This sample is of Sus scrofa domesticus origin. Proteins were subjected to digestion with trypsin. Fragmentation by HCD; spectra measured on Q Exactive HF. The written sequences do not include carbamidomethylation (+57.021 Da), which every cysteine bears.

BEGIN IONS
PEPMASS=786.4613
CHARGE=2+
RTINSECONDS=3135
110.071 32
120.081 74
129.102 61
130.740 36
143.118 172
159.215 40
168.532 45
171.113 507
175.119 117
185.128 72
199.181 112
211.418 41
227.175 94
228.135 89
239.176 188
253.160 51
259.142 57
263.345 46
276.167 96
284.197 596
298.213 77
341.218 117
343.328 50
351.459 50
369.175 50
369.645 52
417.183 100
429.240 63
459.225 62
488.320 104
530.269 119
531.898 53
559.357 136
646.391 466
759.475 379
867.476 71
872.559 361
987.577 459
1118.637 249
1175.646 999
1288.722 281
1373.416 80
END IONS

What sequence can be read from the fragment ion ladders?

The precursor, m/z 786.4613 with charge state 2+, has neutral mass 1570.908 Da.

y ions in order from the C-terminus, measured from water plus a proton (19.018):
y1 175.119: +156.101 = R
y2 276.167: +101.048 = T
y4 488.320: +212.153 = a gap, perhaps L/I + V
y5 559.357: +71.037 = A
y6 646.391: +87.034 = S
y7 759.475: +113.084 = L/I
y8 872.559: +113.084 = L/I
y9 987.577: +115.018 = D
y11 1175.646: +188.069 = a gap, perhaps G + M, or S + T
y12 1288.722: +113.076 = L/I
How far from the last y ion to MH+? 283.19 = residues left unassigned

b series, reading in from the N-terminus, initial value a proton (1.007):
b2 171.113: +170.106 = a gap, perhaps A + V, or G + L/I
b3 284.197: +113.084 = L/I

Sequence with mass gaps: <gap 170.106>LL<gap 188.069>DLLSA<gap 212.153>TR. Each L may be isoleucine.

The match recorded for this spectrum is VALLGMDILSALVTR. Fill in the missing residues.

VA weighs 170.106, for the gap of 170.106.
GM weighs 188.062, for the gap of 188.069.
LV weighs 212.152, for the gap of 212.153.
The peptide's calculated mass is 1570.912 Da.

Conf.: high, 99%
Fragment assignments:
- 1175.646: y11
- 284.197: b3
- 171.113: b2
- 646.391: y6
- 987.577: y9
- 759.475: y7
- 872.559: y8
- 1288.722: y12
- 143.118: a2
- 559.357: y5
- 175.119: y1
- 199.181: int LL-CO
- 488.320: y4
- 417.183: int LGMD
- 276.167: y2
- 227.175: int LL
- 298.213: int ALL
- 185.128: int AL
- 259.142: y2-NH3